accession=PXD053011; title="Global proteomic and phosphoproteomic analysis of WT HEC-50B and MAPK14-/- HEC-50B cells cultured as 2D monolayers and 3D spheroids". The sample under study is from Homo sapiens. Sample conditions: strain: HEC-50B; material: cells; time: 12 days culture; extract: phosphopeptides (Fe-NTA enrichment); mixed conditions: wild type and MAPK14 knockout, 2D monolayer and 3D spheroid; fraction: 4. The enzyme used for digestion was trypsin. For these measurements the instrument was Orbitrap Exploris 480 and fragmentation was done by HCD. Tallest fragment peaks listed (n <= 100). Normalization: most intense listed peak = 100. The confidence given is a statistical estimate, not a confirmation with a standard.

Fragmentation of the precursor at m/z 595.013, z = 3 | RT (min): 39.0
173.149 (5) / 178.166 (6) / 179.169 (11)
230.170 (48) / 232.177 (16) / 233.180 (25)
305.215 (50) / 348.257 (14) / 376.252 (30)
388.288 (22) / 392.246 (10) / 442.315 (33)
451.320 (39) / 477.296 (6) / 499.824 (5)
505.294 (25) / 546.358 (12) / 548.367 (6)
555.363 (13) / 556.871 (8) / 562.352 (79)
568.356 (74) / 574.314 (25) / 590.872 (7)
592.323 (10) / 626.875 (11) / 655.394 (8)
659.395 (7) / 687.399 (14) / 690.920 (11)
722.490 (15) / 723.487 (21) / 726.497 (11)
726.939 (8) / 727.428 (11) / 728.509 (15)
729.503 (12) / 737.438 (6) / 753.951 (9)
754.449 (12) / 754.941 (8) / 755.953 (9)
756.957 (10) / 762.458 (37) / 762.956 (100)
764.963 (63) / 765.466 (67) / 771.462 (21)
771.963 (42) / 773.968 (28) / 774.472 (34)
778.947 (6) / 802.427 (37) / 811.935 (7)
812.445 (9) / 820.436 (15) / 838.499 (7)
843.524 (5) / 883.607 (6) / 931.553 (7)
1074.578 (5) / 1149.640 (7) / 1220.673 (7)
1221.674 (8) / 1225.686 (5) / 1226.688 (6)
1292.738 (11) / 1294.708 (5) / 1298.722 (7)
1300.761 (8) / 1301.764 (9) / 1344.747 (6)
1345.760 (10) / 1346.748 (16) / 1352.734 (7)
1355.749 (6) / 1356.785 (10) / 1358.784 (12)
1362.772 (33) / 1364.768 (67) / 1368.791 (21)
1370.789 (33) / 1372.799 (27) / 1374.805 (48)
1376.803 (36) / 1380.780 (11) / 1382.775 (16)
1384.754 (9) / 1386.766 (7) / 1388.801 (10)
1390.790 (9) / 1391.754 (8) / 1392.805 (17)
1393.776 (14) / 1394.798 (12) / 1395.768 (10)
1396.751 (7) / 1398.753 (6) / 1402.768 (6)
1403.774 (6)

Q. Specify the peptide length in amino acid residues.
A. The peptide has 7 residues.

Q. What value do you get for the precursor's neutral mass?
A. From (m/z − 1.00728) × 3 we get 1782.017 Da.

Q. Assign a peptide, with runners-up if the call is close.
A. [TMTpro]-AES[Phospho]IDK[TMTpro]K[TMTpro] - 0.99

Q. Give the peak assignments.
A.
451.320: y1 +K[TMTpro]
442.315: y2++ +K[TMTpro]
499.824: y3++ +D
376.252: b1 +[TMTpro]-A
505.294: b2 +E
574.314: b3-H3PO4
687.399: b4-H3PO4
802.427: b5-H3PO4
348.257: a1
477.296: a2
562.352: parent-H3PO4+++
305.215: cleaved tag

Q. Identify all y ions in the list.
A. y1, y2 and y3.